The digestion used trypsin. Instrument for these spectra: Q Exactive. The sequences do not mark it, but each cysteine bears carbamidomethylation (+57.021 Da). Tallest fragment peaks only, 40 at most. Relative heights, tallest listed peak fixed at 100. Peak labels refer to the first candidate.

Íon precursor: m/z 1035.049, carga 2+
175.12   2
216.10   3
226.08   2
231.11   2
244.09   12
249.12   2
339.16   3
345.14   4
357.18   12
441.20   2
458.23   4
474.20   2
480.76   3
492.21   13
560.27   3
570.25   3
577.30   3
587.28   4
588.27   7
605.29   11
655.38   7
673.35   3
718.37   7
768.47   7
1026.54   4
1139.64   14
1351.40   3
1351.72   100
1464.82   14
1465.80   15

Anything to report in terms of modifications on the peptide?
No.

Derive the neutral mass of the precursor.
Taking the proton mass 1.00728 off the m/z and then multiplying by 2 gives 2068.083 Da.

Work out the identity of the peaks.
{"y1": 175.12, "y6": 655.38, "y7": 768.47, "y9": 1026.54, "y10": 1139.64, "y12": 1351.72, "b2": 249.12, "b4": 492.21, "b5": 605.29, "b6": 718.37, "b2-H2O": 231.11, "b4-H2O": 474.20, "b5-H2O": 587.28, "b5-NH3": 588.27, "a5": 577.30, "internal-TN": 216.10, "internal-NE-H2O": 226.08, "internal-NE": 244.09, "internal-NEL-H2O": 339.16, "internal-TNE": 345.14, "internal-NEL": 357.18}

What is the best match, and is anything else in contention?
FTNELIPDLEELGPLVNR
Probability: 0.99